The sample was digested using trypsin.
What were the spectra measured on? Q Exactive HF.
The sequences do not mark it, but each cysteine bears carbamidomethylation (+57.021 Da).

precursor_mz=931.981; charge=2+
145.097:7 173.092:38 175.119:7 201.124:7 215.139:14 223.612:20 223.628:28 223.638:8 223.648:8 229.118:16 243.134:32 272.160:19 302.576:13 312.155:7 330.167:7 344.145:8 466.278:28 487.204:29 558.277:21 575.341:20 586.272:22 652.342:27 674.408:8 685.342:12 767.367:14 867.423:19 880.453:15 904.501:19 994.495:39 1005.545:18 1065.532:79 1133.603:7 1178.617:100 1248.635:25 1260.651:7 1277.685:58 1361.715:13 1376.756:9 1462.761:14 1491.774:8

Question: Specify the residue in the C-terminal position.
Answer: Arginine, R.

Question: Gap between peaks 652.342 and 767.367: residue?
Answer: Measured gap 115.025 versus residue mass 115.027: a match to aspartate (D).

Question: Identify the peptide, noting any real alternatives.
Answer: LEEDVVIANLDADKYR
Conf.: firm, 99%
Other possibilities: n/a

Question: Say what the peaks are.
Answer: 1178.617 y10+, 1065.532 y9+, 1277.685 y11+, 994.495 y8+, 243.134 b2+, 487.204 b4+, 466.278 y3+, 652.342 y5+, 586.272 b5+, 558.277 a5+, 229.118 int(LD), 880.453 y7+, 215.139 a2+, 767.367 y6+, 685.342 b6+, 1376.756 y12+, 1491.774 y13+, 344.145 int(EDV), 175.119 y1+, 1260.651 y11-NH3+, 201.124 int(LD-CO)

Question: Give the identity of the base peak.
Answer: m/z 1178.617: y10+, the last 10 residues (IANLDADKYR), charge 1+.

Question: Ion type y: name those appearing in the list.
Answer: y1, y3, y5, y6, y7, y8, y9, y10, y11, y12 and y13.

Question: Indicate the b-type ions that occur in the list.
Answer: b2, b4, b5 and b6.

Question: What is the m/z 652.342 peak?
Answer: The ion at m/z 652.342 is y5+, corresponding to the last 5 residues (ADKYR), charge 1+.